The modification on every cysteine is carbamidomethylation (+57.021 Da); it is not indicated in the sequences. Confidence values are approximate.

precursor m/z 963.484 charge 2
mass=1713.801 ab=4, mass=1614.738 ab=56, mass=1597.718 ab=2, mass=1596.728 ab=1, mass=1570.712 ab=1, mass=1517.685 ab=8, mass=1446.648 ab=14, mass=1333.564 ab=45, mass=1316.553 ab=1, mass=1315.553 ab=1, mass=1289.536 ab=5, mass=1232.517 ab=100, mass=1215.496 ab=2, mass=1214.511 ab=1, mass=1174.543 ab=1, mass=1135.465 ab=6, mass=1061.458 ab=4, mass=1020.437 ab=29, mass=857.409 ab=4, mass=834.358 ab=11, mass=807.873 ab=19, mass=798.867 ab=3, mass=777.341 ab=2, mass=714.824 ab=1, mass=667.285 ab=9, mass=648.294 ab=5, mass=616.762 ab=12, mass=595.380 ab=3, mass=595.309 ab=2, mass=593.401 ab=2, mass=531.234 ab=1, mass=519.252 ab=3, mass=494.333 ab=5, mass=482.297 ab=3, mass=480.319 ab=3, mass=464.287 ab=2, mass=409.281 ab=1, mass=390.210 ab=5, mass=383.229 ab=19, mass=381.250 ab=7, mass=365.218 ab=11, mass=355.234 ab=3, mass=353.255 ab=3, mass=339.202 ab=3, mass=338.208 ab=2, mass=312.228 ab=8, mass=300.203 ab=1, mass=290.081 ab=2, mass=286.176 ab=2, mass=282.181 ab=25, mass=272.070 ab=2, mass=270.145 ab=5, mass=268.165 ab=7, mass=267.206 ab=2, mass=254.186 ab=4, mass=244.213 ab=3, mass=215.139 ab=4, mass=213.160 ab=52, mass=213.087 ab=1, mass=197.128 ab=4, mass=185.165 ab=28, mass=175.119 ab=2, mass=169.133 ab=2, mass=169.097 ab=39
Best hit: VIVPAITPDWGEEESQR
Chance of being right: 99%
Modifications: none | Calculated monoisotopic mass: 1924.9531 Da | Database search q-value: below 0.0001 | Species: Entamoeba histolytica
What each peak is:
169.097	internal-PA
169.133	internal-VP-28
175.119	y1
185.165	a2
197.128	internal-VP
213.087	internal-PD
213.160	b2
215.139	internal-IT
268.165	internal-VPA
282.181	internal-PAI
286.176	internal-AIT
312.228	b3
381.250	internal-IVPA
383.229	internal-PAIT
390.210	y3
409.281	b4
480.319	b5
519.252	y4
593.401	b6
595.309	internal-PAITPD
616.762	y10^2+
648.294	y5
667.285	y11^2+
714.824	y12-18^2+
777.341	y6
798.867	y14-18^2+
807.873	y14^2+
834.358	y7
857.409	y15^2+
1020.437	y8
1135.465	y9
1214.511	y10-18
1215.496	y10-17
1232.517	y10
1315.553	y11-18
1316.553	y11-18 isotope
1333.564	y11
1446.648	y12
1517.685	y13
1596.728	y14-18
1597.718	y14-17
1614.738	y14
1713.801	y15

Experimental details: Sample origin: Entamoeba histolytica HM-1:IMSS. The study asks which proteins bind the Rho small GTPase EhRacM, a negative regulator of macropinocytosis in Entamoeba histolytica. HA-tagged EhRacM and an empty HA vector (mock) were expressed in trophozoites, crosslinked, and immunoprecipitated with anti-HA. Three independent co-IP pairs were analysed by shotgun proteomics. The sample: strain: HM-1:IMSS; material: trophozoites; genotype: empty vector (pEhEx-HA mock); treatment: DSP crosslinking; medium: BIS medium; extract: anti-HA co-immunoprecipitation eluate. The proteins had been digested by trypsin. Note that the instrument was Orbitrap Fusion Lumos.